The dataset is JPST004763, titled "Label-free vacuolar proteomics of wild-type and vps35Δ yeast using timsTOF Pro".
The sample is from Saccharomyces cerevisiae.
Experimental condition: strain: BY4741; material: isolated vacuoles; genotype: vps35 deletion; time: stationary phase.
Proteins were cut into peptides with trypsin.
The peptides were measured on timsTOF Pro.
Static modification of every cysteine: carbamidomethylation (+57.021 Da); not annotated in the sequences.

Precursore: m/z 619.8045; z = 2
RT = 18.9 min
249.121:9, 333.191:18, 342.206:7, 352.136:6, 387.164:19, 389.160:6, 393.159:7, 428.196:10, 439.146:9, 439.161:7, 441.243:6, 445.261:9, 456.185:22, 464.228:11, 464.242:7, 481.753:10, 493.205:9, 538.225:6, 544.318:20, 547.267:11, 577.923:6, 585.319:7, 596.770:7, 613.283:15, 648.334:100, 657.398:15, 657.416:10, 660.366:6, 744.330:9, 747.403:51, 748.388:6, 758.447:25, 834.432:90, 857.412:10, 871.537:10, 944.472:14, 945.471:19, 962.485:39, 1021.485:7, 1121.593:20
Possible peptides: {"EFQSVSDLWK": "99%"}
Modified residues: none
Calculated mass: 1237.5979 Da
Share of listed intensity explained: 55%
Bond coverage: 5 of 9
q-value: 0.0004
Protein: DASH complex subunit DAD1 (DAD1, Q12248)
Residues: 58-67
Order taken from the database: E1-F2, S6-L8, W9-K10
Matched peaks:
- y5, 648.334
- y7, 834.432
- y6, 747.403
- y8, 962.485
- b3-H2O, 387.164
- y8-NH3, 945.471
- y2, 333.191
- y8-H2O, 944.472
- y8++, 481.753
- a2, 249.121